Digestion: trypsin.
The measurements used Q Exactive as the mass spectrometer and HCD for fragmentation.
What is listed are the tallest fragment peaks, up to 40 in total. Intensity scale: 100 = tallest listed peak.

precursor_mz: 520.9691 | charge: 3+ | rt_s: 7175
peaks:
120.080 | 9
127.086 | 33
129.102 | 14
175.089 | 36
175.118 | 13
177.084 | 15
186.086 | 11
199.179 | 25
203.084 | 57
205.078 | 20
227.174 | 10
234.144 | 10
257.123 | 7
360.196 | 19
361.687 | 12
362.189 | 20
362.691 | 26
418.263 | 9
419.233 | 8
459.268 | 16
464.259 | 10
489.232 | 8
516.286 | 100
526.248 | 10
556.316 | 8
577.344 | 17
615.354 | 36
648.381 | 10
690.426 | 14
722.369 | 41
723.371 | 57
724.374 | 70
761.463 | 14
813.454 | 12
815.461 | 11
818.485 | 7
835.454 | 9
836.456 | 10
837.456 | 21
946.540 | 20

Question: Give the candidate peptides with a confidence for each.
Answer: IGHGVILAGQVGVANR [confident, 99%]

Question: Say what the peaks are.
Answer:
516.29,y5
615.35,y6
946.54,b10
360.20,y3
577.34,b6
459.27,y4
761.46,b8
690.43,b7
175.12,y1
464.26,b5
257.12,internal-AGQ
818.49,b9